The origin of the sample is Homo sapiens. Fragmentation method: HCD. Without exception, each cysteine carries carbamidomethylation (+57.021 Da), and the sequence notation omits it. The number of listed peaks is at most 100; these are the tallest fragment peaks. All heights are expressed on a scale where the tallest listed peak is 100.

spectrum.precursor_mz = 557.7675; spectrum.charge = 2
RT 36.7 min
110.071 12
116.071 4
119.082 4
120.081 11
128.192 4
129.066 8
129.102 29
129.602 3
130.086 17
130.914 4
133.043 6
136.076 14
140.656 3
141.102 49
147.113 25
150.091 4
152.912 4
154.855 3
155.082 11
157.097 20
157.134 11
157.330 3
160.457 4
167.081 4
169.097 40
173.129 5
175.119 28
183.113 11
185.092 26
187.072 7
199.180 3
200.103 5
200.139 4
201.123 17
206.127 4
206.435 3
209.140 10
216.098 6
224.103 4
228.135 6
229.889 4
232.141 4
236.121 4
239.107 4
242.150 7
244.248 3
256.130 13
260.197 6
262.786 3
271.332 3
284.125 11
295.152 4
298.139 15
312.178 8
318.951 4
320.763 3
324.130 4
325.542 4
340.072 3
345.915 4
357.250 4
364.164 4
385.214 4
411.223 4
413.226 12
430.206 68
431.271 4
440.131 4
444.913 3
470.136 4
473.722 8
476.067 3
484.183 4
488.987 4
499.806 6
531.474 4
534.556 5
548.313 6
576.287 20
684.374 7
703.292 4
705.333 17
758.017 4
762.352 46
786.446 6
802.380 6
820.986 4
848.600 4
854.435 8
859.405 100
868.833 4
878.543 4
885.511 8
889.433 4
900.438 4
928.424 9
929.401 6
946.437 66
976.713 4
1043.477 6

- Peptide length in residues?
  The peptide has 10 residues.

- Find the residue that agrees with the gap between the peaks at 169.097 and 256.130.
  The observed gap, 87.033, agrees with the residue mass of serine (S), 87.032.

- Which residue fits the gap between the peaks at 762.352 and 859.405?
  Between the peaks lies a gap of 97.053, matching proline (P), for which the residue mass is 97.053.

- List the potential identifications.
  APSPGEYTHR (confident, 99%)

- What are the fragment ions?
  110.07: Imm-H
136.08: Imm-Y
141.10: a2
155.08: int PG
157.10: int PS-CO
167.08: int PS-H2O
169.10: b2
175.12: y1
185.09: int PS
187.07: int GE
228.14: a3
256.13: b3
284.13: int PGE
295.15: y2-NH3
312.18: y2
413.23: y3
430.21: y7²⁺
473.72: y8²⁺
576.29: y4
705.33: y5
762.35: y6
859.41: y7
928.42: y8-H2O
946.44: y8